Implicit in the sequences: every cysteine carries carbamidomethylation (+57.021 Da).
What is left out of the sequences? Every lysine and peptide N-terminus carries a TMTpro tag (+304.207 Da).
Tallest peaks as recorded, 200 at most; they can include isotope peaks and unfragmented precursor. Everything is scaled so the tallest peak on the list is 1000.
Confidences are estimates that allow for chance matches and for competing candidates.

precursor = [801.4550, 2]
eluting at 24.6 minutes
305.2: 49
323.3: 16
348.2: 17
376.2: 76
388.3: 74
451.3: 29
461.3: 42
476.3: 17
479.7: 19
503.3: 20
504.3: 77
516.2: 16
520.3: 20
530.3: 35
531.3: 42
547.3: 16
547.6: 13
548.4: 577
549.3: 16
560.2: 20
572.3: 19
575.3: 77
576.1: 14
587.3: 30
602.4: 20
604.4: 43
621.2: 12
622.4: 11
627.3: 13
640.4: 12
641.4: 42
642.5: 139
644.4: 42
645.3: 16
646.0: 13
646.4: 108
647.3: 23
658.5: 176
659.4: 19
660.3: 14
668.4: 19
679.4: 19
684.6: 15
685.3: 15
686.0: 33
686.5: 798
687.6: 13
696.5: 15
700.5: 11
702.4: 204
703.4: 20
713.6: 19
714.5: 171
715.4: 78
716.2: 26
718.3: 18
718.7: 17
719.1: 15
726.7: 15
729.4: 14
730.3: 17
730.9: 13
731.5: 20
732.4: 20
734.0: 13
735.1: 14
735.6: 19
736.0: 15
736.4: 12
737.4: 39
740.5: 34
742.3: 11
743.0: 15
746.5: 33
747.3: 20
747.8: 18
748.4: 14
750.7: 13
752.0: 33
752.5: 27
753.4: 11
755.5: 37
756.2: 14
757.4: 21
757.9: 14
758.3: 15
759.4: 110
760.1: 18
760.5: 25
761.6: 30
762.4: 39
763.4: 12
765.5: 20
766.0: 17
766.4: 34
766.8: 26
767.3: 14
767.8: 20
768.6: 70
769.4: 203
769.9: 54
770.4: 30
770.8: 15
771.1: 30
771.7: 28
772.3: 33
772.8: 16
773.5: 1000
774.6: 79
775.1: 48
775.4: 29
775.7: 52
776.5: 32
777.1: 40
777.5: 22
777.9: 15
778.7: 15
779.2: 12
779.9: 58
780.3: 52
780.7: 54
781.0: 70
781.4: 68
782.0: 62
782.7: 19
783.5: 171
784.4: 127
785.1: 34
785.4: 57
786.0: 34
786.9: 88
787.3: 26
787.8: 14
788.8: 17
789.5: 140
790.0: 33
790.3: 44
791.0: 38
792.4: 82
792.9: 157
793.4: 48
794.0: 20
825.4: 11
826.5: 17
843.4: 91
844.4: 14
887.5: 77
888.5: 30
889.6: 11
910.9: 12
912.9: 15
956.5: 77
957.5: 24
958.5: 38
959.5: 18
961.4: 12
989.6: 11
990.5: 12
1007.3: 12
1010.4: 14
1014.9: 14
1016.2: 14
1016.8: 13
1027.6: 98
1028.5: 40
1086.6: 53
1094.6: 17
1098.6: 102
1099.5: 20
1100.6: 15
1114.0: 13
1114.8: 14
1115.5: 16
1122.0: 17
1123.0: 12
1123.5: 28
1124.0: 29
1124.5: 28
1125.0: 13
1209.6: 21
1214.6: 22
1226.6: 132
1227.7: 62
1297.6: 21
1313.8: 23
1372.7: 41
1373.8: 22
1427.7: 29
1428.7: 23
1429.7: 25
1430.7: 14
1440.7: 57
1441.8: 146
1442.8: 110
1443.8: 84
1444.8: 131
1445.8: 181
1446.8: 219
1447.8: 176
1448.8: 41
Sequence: AQAALQAQQVNR (confidence 0.90)
Modifications: only the fixed ones
Elemental formula: C61[13C]7H117N21[15N]2O21
Matched intensity: 16%
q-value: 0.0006
Organism: Homo sapiens
What each peak is: b1 at 376.2, y3 at 388.3, b2 at 504.3, b3 at 575.3, y5 at 644.4, y5 13C at 645.3, b4 at 646.4, b4 13C at 647.3, b5 at 759.4, precursor-H2O++ at 792.4, y7 at 843.4, y7 13C at 844.4, b6 at 887.5, b6 13C at 888.5, y8 at 956.5, y8 13C at 957.5, b7 at 958.5, b7 13C at 959.5, y9 at 1027.6, y9 13C at 1028.5, b8 at 1086.6, y10 at 1098.6, y10 13C at 1099.5, y11-NH3 at 1209.6, b9 at 1214.6, y11 at 1226.6, y11 13C at 1227.7, b10 at 1313.8, b11 at 1427.7, b11 13C at 1428.7

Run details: Biological source: Homo sapiens. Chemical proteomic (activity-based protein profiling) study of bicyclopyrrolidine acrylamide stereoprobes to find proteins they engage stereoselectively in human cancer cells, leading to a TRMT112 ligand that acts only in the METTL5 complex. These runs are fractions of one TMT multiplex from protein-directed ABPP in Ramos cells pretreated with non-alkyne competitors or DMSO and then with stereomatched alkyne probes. The sample: strain: Ramos; material: cells; extract: streptavidin enrichment of probe-labelled proteins (protein-directed ABPP); method: TMT multiplex, MS3, Orbitrap; multiplexed conditions: DMSO or competitors FWG-1A, FWG-1B, FWG-2A, FWG-2B (50 µM, 3 h) followed by alkyne probes FWG-3A, FWG-3B, FWG-4A, FWG-4B (10 µM, 1 h); fraction: 07. The protease here was trypsin. Fragmentation technique: CID. Fragment masses are of low resolution, good to about 0.5 m/z.